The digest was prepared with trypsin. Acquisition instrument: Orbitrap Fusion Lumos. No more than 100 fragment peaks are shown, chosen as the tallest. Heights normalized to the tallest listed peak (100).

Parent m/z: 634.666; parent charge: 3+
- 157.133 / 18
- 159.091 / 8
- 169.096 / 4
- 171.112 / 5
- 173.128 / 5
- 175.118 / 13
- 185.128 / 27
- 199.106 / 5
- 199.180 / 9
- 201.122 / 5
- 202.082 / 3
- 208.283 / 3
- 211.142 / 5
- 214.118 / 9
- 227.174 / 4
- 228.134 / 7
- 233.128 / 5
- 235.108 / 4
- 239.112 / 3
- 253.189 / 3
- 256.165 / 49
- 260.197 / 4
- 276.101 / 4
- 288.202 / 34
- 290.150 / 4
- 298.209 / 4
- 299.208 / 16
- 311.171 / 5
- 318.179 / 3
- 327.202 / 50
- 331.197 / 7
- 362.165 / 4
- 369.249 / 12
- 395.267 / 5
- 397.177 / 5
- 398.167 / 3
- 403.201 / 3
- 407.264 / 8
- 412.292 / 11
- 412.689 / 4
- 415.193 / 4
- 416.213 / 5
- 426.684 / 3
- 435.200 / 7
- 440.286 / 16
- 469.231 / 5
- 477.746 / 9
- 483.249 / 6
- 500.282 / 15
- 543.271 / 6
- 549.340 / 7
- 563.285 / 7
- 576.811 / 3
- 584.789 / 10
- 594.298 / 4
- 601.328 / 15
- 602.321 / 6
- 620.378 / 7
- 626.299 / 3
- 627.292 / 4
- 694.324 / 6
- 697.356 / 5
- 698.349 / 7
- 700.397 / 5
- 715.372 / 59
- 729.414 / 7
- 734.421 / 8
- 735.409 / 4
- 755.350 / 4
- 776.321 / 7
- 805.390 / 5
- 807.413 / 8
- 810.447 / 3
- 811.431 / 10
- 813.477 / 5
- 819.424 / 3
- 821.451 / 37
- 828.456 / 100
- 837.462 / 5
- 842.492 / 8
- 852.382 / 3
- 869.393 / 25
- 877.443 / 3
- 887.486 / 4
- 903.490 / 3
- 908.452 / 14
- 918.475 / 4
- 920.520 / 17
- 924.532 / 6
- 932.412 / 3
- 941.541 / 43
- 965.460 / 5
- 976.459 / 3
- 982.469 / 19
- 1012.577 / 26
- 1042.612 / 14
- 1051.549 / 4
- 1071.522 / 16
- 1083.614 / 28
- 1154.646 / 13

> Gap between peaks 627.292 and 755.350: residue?
Gap of 128.058 observed, consistent with residue mass 128.059 for glutamine (Q).

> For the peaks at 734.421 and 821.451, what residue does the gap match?
The separation is 87.030, consistent with serine (S) at residue mass 87.032.

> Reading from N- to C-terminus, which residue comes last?
K = lysine.

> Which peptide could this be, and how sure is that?
GAM[Oxidation]ITHQNIVSNAAAFLK
Confidence: very strong

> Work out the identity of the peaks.
260.197: y2
407.264: y3
549.340: y5
620.378: y6
734.421: y7
821.451: y8
920.520: y9
276.101: b3
627.292: b6
755.350: b7
869.393: b8
435.200: b8 2+
982.469: b9
584.789: b11 2+
903.490: y9-NH3
805.390: b8-CH4SO
426.684: b8-NH3 2+
918.475: b9-CH4SO
Probably mixed in: IAAAILNTPDLR/2 at m/z 634.37, with y1 175.118, b2 185.128, b3 256.165, y2 288.202, b4 327.202, b5 440.286, y4 500.282, y5 601.328, y6 715.372, y7 828.456, y8 941.541, y9 1012.577, y10 1083.614, y11 1154.646